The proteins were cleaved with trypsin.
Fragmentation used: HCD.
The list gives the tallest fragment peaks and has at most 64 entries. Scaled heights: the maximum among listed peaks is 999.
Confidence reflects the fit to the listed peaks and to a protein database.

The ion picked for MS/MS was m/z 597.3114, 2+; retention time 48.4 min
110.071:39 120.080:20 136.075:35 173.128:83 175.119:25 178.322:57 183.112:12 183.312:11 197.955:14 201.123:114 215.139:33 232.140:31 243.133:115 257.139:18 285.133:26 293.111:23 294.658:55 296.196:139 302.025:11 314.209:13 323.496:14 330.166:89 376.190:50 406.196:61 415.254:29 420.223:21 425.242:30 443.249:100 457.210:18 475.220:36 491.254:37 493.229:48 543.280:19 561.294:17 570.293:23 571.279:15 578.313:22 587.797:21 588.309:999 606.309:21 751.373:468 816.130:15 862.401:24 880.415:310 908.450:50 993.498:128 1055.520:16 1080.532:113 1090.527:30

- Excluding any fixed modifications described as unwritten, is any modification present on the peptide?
  Yes. Present: deamidation on Q4.

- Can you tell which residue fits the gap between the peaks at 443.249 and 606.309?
  With a residue mass of 163.063, tyrosine (Y) matches the gap of 163.060.

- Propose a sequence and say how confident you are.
  LSLQ(+0.98)YPASTGR
Assignment confidence: near certain

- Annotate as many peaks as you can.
  136.075 -> imm. Y, 173.128 -> a2, 175.119 -> y1, 183.112 -> b2-H2O, 201.123 -> b2, 215.139 -> internal LQ(+0.98)-CO, 232.140 -> y2, 243.133 -> internal LQ(+0.98), 293.111 -> internal Q(+0.98)Y, 294.658 -> y6++, 296.196 -> b3-H2O, 314.209 -> b3, 330.166 -> internal SLQ(+0.98), 376.190 -> y7++, 406.196 -> internal LQ(+0.98)Y, 415.254 -> a4, 420.223 -> y4, 425.242 -> b4-H2O, 443.249 -> b4, 491.254 -> y5, 493.229 -> internal SLQ(+0.98)Y, 570.293 -> y6-H2O, 571.279 -> y6-NH3, 588.309 -> y6, 606.309 -> b5, 751.373 -> y7, 862.401 -> y8-H2O, 880.415 -> y8, 993.498 -> y9, 1080.532 -> y10

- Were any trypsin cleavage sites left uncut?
  None were missed.

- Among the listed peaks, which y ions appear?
  y1, y2, y4, y5, y6, y7, y8, y9 and y10.